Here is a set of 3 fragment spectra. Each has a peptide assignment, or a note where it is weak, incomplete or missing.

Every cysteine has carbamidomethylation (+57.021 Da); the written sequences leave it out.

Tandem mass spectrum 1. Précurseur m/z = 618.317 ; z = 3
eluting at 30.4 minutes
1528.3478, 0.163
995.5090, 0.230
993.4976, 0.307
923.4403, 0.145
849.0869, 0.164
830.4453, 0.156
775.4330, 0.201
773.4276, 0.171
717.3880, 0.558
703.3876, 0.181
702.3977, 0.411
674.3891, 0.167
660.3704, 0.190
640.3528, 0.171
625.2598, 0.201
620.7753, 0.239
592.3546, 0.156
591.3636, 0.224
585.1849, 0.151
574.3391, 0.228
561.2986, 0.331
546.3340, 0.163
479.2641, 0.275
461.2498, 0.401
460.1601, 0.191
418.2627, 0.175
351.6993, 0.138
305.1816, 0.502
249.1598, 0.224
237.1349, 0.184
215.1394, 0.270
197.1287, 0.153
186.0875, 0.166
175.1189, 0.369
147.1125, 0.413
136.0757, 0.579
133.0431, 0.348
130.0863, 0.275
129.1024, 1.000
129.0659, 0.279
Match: EIVHIQAGQCGNQIGTK
Confidence in the match: 0.99
Calculated mass: 1851.9261 Da; Source protein: Tubulin beta-6 chain (Tubb6, Q922F4)
Peak identities: y1 = 147.11, y3 = 305.18, y4 = 418.26, y5 = 546.33, y6 = 660.37, y7 = 717.39, b4 = 479.26, b5 = 592.35, y1-H2O = 129.10, y1-NH3 = 130.09, b4-H2O = 461.25, b5-H2O = 574.34, b6-H2O = 702.40, b6-NH3 = 703.39, b6-H2O²⁺ = 351.70, b7-H2O = 773.43, b8-H2O = 830.45, a2 = 215.14, int(AG) = 129.07, int(GQ) = 186.09, int(VH) = 237.13, int(QCGN) = 460.16, imm(C(cam)) = 133.04

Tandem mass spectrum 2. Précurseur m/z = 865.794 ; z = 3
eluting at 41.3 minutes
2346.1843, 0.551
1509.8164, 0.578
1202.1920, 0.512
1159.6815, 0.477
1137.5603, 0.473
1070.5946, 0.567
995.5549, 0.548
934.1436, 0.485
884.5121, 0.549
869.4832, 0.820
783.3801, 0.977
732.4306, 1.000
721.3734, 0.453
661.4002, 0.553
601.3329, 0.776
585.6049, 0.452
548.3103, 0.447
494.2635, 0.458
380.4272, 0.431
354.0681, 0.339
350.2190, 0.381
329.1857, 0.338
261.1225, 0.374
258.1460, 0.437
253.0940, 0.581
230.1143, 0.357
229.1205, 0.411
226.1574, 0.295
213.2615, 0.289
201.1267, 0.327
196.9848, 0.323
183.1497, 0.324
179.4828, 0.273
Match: VIHDNFGIVEGLMTTVHAITATQK
Confidence in the match: 0.90
Calculated mass: 2594.3527 Da
Peak identities: y5 = 548.31, y6 = 661.40, y7 = 732.43, y8 = 869.48, b3 = 350.22, b7 = 783.38, y2-NH3 = 258.15

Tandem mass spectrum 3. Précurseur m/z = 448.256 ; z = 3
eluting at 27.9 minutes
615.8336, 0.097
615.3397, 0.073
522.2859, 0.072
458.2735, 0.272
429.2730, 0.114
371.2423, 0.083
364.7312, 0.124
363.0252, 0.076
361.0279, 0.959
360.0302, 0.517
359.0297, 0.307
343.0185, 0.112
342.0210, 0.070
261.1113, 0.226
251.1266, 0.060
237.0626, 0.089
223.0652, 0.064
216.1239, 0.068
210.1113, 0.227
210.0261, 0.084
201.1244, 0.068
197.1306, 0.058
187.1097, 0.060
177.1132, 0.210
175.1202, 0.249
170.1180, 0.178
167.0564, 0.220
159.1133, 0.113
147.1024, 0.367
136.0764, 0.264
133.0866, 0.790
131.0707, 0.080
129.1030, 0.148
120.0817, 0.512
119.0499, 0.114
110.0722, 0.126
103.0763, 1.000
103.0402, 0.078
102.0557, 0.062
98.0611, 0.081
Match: LSVEADINGLRR
Confidence in the match: 0.75
Peak identities: y1 = 175.12, y6²⁺ = 364.73, y9²⁺ = 522.29, y11²⁺ = 615.34, b2 = 201.12, imm(E) = 102.06

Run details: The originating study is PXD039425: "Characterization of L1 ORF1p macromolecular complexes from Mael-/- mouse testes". In terms of species, the sample is from Mus musculus. Anti-ORF1p antibody on Dynabeads M-270 Epoxy, testis extracts; beads dissolved in SDS/DTT, in-solution trypsin digestion, desalting; nanoLC (UltiMate 3000, PicoFrit C18, 3-36% acetonitrile) on Q Exactive; Proteome Discoverer SEQUEST, PSM counts. Protease: trypsin. These are HCD spectra acquired on Q Exactive.